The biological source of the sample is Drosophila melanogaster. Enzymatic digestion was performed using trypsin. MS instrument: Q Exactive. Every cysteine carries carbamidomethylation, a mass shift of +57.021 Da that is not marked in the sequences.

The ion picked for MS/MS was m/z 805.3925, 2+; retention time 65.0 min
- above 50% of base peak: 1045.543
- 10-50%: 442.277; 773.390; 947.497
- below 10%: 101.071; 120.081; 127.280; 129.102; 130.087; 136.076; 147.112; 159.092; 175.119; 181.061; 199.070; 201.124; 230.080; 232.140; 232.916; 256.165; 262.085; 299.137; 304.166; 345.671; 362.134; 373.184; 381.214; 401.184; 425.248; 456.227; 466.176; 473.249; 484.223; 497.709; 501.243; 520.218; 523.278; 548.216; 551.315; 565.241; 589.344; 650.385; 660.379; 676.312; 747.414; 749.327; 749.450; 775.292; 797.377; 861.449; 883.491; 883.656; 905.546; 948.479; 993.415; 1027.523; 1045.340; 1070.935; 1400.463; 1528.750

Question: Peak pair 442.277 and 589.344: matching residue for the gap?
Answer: The peaks are 147.067 apart, matching phenylalanine (F) with residue mass 147.068.

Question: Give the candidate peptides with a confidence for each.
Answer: VGFNM(+15.99)PSNSAFPLGR (confident, 99%)

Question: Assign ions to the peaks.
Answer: 120.081 [immonium F]; 129.102 [a2]; 175.119 [y1]; 232.140 [y2]; 262.085 [internal NM(+15.99)]; 299.137 [internal PSN]; 304.166 [b3]; 401.184 [b4-NH3]; 425.248 [y4-NH3]; 442.277 [y4]; 466.176 [internal GFNM(+15.99)]; 501.243 [b5-CH4SO]; 523.278 [y10^2]; 548.216 [b5-NH3]; 565.241 [b5]; 589.344 [y5]; 660.379 [y6]; 747.414 [y7]; 749.327 [b7]; 773.390 [precursor-CH4SO^2]; 861.449 [y8]; 948.479 [y9]; 1027.523 [y10-H2O]; 1045.543 [y10]

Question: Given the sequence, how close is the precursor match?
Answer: The deviation from the calculated m/z of 805.3932 is -0.9 ppm.

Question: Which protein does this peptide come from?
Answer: AT25667p (CG5122, Q8MSL6), residues 324 to 338 (not unique: other genes encoding it, 1).

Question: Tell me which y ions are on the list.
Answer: y1, y2, y4, y5, y6, y7, y8, y9 and y10.